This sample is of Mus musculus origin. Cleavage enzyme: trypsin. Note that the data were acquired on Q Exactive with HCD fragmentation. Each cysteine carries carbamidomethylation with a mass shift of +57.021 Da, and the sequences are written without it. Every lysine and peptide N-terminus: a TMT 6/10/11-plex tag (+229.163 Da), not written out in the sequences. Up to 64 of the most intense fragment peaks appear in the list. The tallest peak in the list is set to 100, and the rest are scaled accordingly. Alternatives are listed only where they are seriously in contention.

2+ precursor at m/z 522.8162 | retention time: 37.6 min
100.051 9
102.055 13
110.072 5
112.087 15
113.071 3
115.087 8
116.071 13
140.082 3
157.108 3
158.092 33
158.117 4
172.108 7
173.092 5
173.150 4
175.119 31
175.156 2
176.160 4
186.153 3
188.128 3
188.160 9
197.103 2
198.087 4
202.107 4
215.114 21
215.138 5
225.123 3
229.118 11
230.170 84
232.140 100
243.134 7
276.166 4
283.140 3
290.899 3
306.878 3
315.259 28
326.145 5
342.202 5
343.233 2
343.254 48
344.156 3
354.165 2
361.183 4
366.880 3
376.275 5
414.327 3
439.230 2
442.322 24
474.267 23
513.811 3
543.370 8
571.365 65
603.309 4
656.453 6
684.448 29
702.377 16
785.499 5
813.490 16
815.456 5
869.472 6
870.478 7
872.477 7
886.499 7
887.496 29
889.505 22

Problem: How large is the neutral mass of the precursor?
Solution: 1043.618 Da; that is (m/z − 1.00728) times 2.

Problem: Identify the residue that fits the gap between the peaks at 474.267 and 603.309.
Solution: Observed difference: 129.042. Matching residue: glutamate (E). Residue mass: 129.043.

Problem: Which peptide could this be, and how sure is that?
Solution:
1. IVELEGR [firm, 99%]

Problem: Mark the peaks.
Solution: y1 = 175.119; y2 = 232.140; y3 = 361.183; y4 = 474.267; y5 = 603.309; y6 = 702.377; b1 = 343.254; b2 = 442.322; b3 = 571.365; b4 = 684.448; b5 = 813.490; y1-H2O = 157.108; y1-NH3 = 158.092; y2-NH3 = 215.114; y3-NH3 = 344.156; a1 = 315.259; a2 = 414.327; a3 = 543.370; a4 = 656.453; a5 = 785.499; precursor-H2O^2+ = 513.811; int(EL-CO) = 215.138; int(EL-H2O) = 225.123; int(VE) = 229.118; int(EL) = 243.134; int(VEL) = 342.202; E immonium = 102.055; R-NH3 immonium = 112.087; whole tag = 230.170

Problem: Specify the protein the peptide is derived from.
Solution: Golgi membrane protein 1 (Golm1, Q91XA2), residues 46 to 52.

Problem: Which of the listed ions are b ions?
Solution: b1, b2, b3, b4 and b5.

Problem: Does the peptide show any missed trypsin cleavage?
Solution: Missed sites: 0.

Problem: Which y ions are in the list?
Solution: y1, y2, y3, y4, y5 and y6.